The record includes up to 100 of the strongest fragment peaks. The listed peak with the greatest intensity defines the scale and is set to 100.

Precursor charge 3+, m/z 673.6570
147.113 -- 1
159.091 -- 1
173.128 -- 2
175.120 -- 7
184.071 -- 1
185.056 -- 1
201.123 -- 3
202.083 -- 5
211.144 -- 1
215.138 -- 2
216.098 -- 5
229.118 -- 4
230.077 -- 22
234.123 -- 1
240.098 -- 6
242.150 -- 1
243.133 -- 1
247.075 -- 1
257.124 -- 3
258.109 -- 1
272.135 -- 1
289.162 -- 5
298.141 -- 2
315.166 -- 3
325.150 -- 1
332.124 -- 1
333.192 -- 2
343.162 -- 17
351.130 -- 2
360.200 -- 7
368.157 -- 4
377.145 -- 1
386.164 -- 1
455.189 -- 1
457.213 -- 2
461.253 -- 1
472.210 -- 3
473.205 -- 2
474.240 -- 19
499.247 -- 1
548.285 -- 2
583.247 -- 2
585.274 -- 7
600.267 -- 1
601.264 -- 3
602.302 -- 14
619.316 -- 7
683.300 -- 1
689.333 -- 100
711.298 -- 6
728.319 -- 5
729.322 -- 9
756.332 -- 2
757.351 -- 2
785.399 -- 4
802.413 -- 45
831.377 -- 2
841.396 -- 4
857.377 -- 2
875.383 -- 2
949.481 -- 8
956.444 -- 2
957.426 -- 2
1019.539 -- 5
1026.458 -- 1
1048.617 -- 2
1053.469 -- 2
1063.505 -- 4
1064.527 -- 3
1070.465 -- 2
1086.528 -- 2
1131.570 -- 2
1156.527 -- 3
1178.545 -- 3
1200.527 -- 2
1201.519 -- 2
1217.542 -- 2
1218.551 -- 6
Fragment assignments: 175.120 -> y1, 289.162 -> y2, 360.200 -> y3, 474.240 -> y4, 602.302 -> y5, 689.333 -> y6, 802.413 -> y7, 949.481 -> y8, 1178.545 -> y10, 230.077 -> b2, 343.162 -> b3, 472.210 -> b4, 600.267 -> b5, 728.319 -> b6, 841.396 -> b7, 956.444 -> b8, 1070.465 -> b9, 1217.542 -> b10, 272.135 -> y2-NH3, 457.213 -> y4-NH3, 585.274 -> y5-NH3, 785.399 -> y7-NH3, 325.150 -> b3-H2O, 583.247 -> b5-NH3, 711.298 -> b6-NH3, 1053.469 -> b9-NH3, 1200.527 -> b10-NH3, 202.083 -> a2, 315.166 -> a3, 173.128 -> internal LS-CO, 201.123 -> internal LS, 215.138 -> internal IE-CO, 216.098 -> internal SQ, 229.118 -> internal DI, 240.098 -> internal EQ-H2O, 242.150 -> internal QL, 243.133 -> internal IE, 257.124 -> internal QQ, 258.109 -> internal EQ, 377.145 -> internal DNF, 499.247 -> internal IEQQ
Leading candidate: NDIEQQLDNFLSQNANR
Probability: 99%
Other candidates: -
Modified residues: none | Elemental formula: C83H131N27O32 | Intensity explained: 79% | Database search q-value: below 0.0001 | Source protein: Uncharacterized protein (SMACR_04368, A0A8S8ZEX7) | Position in protein: 35-51 | Protein's organism: Sordaria macrospora | Order not fixed by the main ion series: N1-D2

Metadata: Origin (species): Sordaria macrospora. Recorded for this sample: strain: R19027 (wild type); genotype: wild type; genome: PRJNA391581; material: mycelium; time: 7 days; medium: BMM liquid medium; method: trypsin digestion, pH 8. The proteins were cleaved with trypsin.